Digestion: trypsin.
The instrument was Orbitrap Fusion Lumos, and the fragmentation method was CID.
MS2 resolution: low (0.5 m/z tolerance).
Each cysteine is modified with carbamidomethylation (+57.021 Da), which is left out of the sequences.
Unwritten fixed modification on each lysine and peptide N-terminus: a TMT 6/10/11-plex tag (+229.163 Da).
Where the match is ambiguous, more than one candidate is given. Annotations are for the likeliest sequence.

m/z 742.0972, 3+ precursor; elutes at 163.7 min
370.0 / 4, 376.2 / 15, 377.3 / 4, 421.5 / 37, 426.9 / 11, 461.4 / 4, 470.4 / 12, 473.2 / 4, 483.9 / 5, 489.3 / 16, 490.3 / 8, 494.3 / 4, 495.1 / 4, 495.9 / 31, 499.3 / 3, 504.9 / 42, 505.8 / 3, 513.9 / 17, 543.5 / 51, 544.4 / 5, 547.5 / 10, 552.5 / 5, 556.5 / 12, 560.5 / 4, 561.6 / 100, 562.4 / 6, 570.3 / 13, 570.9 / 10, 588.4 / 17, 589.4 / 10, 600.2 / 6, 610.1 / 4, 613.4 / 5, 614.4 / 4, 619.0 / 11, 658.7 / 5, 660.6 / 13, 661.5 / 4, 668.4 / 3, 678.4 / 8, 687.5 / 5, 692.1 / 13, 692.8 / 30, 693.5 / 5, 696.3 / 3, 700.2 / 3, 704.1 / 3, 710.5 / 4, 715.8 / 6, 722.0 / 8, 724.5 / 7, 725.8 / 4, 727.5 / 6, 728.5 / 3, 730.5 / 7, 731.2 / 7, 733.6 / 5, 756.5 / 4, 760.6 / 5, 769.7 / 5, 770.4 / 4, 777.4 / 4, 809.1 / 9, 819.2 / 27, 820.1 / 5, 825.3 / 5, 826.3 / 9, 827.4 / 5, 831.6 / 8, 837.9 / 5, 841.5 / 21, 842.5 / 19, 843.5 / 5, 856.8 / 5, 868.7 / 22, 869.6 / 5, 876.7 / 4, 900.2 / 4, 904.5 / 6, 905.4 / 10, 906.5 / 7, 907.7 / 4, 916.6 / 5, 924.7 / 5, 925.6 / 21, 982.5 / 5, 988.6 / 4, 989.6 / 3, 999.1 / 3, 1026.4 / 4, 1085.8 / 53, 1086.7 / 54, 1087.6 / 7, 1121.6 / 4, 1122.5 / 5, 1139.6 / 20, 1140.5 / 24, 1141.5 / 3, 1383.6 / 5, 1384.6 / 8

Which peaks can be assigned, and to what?
376.2 y1
377.3 y1 isotope
421.5 y6^2
426.9 b6^2
470.4 b7^2
489.3 y2
504.9 b8-H2O^2
513.9 b8^2
543.5 y8^2
561.6 b9-H2O^2
570.3 b9^2
588.4 y3
619.0 b10^2
687.5 y4
692.8 b11^2
727.5 y5-NH3
728.5 y5-NH3 isotope
819.2 b14^2
841.5 y6
868.7 b15^2
988.6 y7
1085.8 y8
1121.6 b9-H2O
1139.6 b9
1383.6 b11

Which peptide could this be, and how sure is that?
1. DHAGEISSLPFPGVVLK [high]

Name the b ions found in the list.
b6, b7, b8, b9, b10, b11, b14 and b15.

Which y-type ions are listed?
y1, y2, y3, y4, y6, y7 and y8.

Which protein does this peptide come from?
FYN-binding protein 1 (FYB1, O15117), residues 249 to 265.